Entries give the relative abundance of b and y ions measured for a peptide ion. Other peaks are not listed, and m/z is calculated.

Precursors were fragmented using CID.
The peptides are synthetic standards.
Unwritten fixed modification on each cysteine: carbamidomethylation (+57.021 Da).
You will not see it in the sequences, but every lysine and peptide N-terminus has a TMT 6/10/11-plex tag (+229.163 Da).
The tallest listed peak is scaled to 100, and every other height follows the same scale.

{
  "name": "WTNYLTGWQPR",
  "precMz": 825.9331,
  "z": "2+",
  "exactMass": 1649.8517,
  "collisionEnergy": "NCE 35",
  "mz": [272.172,372.693,400.230,416.250,517.297,567.788,586.310,618.312,631.340,643.331,744.379,794.403,857.463,907.488,1008.535,1020.526,1065.557,1134.569,1235.617,1251.636,1379.695,1476.747],
  "intensity": [8,2,9,34,19,1,11,7,25,26,35,100,31,38,28,26,30,40,89,24,41,7],
  "ann": ["y2","y6++","y3","b1","b2","y9++","y4","y10++","b3","y5","y6","b4","y7","b5","b6","y8","b7","y9","y10","b8","b9","b10"]
}

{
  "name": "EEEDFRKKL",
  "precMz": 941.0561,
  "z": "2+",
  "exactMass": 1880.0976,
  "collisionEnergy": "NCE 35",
  "mz": [359.213,488.255,489.360,575.397,617.298,632.911,696.880,697.432,732.325,761.953,846.618,875.509,879.393,1002.719,1035.495,1149.787,1264.814,1392.752,1393.857,1522.899],
  "intensity": [5,9,5,73,11,16,4,26,100,52,15,40,5,5,7,92,11,4,6,3],
  "ann": ["b1","b2","y2","y5++","b3","y6++","b7++","y7++","b4","y8++","y3","b8++","b5","y4","b6","y5","y6","b7","y7","y8"]
}

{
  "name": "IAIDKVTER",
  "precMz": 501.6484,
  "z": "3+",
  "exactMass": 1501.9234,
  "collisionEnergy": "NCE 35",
  "mz": [175.119,203.108,304.162,343.254,405.209,414.291,431.271,488.785,527.375,545.327,549.868,580.845,600.392,642.402,664.913,861.536,976.562],
  "intensity": [15,1,1,13,2,8,99,4,7,6,33,26,25,59,100,1,2],
  "ann": ["y1","y3++","y2","b1","y3","b2","y5++","y6++","b3","y7++","b6++","y8++","b7++","b4","b8++","y5","y6"]
}

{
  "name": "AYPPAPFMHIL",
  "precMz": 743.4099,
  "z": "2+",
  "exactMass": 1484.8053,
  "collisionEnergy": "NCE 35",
  "mz": [301.207,382.245,414.725,464.271,513.285,621.321,677.863,757.407,973.534,1022.549,1104.575,1185.613],
  "intensity": [4,4,2,8,3,100,84,5,7,7,26,1],
  "ann": ["b1","y3","y7++","b2","y4","b9++","b10++","y6","b7","y9","b8","y10"]
}

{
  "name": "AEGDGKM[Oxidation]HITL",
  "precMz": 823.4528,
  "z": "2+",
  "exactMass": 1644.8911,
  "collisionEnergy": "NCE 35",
  "mz": [301.207,430.250,483.293,487.271,508.792,582.310,602.298,630.328,650.840,659.320,673.353,707.382,757.906,1016.578,1044.607,1159.634,1163.613,1216.656,1345.698],
  "intensity": [4,15,3,3,4,5,100,3,35,2,2,53,18,7,53,1,3,9,3],
  "ann": ["b1","b2","y4","b3","b6++","b7++","b4","y5","b8++","b5","y10++","b9++","b10++","b6","y7","y8","b7","y9","y10"]
}